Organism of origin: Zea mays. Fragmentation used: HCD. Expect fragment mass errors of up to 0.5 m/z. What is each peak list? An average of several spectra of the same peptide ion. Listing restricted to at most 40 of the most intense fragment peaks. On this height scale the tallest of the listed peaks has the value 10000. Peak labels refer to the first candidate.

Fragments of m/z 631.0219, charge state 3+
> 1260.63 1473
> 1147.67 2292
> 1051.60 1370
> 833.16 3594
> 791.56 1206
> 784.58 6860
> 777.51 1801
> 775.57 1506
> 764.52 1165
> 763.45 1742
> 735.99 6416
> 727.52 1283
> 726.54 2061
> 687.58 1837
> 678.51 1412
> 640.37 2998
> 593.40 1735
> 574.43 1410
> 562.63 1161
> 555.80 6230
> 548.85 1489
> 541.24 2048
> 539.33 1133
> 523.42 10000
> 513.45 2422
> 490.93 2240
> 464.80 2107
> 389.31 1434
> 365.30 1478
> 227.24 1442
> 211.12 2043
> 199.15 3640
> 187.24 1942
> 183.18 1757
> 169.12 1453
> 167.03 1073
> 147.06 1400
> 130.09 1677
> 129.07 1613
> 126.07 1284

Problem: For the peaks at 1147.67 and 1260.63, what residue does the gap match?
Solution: Between the peaks lies a gap of 112.96, matching leucine or isoleucine (L/I), for which the residue mass is 113.08.

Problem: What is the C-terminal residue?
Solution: Lysine, K.

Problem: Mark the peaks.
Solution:
- 129.07: y(1)-H2O
- 130.09: y(1)-NH3
- 147.06: y(1)
- 199.15: a(2)
- 227.24: b(2)
- 389.31: y(6)^2
- 523.42: y(14)^3 or y(4)-H2O
- 541.24: y(4)
- 548.85: b(11)-H2O^2
- 555.80: y(15)^3
- 574.43: y(10)^2
- 593.40: y(16)^3
- 640.37: y(5)
- 678.51: y(12)-H2O^2
- 687.58: y(12)^2
- 726.54: b(7)-H2O
- 735.99: y(13)^2
- 775.57: y(14)-H2O^2
- 777.51: y(6)
- 784.58: y(14)^2
- 833.16: y(15)^2
- 1147.67: y(10)
- 1260.63: y(11)

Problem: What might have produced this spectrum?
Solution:
  LLPPPLIGEALHVYAC(+57.02)K: almost certain, 99%

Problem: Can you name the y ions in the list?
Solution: y1, y4, y5, y6, y10, y11, y12, y13, y14, y15 and y16.

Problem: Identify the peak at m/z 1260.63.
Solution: At m/z 1260.63: y(11), corresponding to the last 11 residues (IGEALHVYACK), charge 1+.